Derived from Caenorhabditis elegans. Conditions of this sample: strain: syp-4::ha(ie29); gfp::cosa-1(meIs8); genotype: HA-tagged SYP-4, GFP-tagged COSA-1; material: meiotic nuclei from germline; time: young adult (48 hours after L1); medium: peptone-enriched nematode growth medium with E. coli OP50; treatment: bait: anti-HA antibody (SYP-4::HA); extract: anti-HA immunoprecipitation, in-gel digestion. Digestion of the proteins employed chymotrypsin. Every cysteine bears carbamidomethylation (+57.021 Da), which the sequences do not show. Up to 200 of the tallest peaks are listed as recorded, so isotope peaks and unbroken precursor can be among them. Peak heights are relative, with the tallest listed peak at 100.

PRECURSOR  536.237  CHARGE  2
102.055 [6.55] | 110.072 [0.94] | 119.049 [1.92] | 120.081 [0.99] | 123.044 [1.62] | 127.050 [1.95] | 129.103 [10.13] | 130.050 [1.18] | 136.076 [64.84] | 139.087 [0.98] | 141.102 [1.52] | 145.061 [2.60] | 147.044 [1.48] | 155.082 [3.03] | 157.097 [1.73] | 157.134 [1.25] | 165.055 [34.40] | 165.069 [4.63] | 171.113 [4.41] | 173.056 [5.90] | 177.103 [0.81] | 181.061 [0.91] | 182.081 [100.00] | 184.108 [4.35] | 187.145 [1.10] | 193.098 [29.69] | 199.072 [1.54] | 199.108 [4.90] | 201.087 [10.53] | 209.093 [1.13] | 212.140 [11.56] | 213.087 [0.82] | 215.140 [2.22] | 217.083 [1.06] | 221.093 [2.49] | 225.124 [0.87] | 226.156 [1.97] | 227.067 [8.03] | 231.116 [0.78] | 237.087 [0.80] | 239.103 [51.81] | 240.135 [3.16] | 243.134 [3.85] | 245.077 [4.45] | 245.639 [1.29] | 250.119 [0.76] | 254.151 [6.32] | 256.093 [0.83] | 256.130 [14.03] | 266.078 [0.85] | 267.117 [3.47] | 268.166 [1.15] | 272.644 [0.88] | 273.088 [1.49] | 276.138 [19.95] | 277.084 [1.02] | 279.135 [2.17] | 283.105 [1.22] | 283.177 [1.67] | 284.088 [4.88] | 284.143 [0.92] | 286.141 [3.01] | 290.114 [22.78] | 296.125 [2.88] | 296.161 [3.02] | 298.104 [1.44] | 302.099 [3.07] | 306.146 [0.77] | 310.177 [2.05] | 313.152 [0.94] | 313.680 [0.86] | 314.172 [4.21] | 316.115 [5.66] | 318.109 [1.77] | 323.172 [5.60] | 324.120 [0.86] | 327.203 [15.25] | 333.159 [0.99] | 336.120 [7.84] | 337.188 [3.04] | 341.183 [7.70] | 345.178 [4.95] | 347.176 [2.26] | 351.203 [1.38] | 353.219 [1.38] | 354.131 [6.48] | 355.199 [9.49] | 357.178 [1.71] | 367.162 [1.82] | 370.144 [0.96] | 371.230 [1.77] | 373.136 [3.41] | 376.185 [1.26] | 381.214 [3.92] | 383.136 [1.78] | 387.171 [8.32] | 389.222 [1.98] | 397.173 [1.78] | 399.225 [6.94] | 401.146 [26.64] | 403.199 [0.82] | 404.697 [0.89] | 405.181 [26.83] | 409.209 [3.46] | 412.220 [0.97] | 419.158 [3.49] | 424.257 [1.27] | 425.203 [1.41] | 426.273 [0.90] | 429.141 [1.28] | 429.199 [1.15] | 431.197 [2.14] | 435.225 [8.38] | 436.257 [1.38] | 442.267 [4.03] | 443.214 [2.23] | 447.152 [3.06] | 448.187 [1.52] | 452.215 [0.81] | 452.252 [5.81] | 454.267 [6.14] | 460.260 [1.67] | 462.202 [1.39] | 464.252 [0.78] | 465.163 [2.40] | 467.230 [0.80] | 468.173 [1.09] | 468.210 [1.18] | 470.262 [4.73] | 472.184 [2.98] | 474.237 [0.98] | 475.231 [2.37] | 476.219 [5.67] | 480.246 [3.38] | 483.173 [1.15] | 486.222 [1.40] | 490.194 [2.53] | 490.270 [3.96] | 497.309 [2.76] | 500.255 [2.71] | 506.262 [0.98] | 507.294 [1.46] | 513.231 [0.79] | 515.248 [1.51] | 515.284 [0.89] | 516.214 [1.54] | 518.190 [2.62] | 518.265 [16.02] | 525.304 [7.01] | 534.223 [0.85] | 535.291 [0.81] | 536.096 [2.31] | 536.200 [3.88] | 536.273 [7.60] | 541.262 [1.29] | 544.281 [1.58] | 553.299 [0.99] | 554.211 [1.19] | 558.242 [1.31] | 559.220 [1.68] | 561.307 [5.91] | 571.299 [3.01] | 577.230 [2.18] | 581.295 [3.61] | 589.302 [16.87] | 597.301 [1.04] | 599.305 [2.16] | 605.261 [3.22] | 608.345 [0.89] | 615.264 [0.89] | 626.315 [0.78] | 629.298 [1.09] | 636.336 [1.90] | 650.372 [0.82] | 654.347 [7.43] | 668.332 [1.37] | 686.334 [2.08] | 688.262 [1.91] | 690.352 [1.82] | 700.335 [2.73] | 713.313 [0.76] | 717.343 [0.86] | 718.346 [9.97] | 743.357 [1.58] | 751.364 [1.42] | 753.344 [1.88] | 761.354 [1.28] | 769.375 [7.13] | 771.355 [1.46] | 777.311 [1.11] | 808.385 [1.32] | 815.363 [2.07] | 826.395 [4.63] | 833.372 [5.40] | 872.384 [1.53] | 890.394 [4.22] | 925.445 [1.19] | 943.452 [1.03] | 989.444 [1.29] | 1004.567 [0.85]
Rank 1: M[Oxidation]KELAEDGY
Assignment confidence: 0.99
Competing matches: -
Modifications: oxidation on M1 | Elemental formula: C45H70N10O18S | Share of listed intensity explained: 53% | Bond coverage: 7 of 8 | Source protein: Small ribosomal subunit protein uS3 (rps-3, P48152) | Position in protein: 28-36 | Species: Caenorhabditis elegans | Precursor neutral mass: 1070.459 Da | Order not shown by the fragments: M1-K2
Marked peaks: y(1) 182.081; y(2) 239.103; y(3) 354.131; y(4) 483.173; y(5) 554.211; b(2) 276.138; b(3) 405.181; b(4) 518.265; b(5) 589.302; b(6) 718.346; b(7) 833.372; b(8) 890.394; y(2)-18 221.093; y(3)-18 336.120; y(4)-18 465.163; b(2)-64 212.140; b(3)-64 341.183; b(3)-18 387.171; b(4)-64 454.267; b(4)-18 500.255; b(5)-64 525.304; b(6)-64 654.347; b(6)-18 700.335; b(7)-64 769.375; b(7)-18 815.363; b(8)-64 826.395; b(8)-18 872.384; a(4) 490.270; a(5) 561.307; a(6) 690.352; int DG-28 145.061; int DG 173.056; int AE 201.087; int EL-28 215.140; int ED-28 217.083; int EL-18 225.124; int ED-18 227.067; int EL 243.134; int ED 245.077; int EDG-18 284.088; int ELA-18 296.161; int AED-18 298.104; int EDG 302.099; int ELA 314.172; int AED 316.115; int KEL-18 353.219; int KEL 371.230; int AEDG 373.136; int LAED 429.199; int KELA 442.267; int ELAE 443.214; imm E 102.055; imm Y 136.076